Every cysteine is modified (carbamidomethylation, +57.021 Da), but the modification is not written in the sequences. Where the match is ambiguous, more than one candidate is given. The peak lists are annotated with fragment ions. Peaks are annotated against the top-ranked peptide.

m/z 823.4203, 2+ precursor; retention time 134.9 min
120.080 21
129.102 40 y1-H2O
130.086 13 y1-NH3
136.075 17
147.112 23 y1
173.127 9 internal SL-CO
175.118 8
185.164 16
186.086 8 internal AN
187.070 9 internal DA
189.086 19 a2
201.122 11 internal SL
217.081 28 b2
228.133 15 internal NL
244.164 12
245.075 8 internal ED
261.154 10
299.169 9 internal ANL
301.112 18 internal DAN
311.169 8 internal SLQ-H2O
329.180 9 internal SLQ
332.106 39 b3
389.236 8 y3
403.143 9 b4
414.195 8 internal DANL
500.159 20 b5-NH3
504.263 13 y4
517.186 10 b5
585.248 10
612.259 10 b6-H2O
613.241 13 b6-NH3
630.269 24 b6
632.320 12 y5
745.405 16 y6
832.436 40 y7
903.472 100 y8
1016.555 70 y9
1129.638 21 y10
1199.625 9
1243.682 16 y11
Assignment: SEDANLIASLQDELK - almost certain
Chemical formula: C69H116N18O28 | Calculated monoisotopic mass: 1644.8206 Da | Error: +3.3 ppm | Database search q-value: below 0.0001 | Protein: Ribosome binding protein 1a (RRBP1, A0A671YV38) | Position in protein: 685-699 | Taxon: Sparus aurata | Precursor neutral mass: 1644.826 Da | Residues whose order the peaks leave open: S1-E2, E13-L14

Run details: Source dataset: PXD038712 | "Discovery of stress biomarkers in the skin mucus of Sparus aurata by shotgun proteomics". The sample was obtained from Sparus aurata. Recorded for this sample: material: skin mucus; treatment: hypoxia. Digestion was done with trypsin. Note that the instrument was Q Exactive.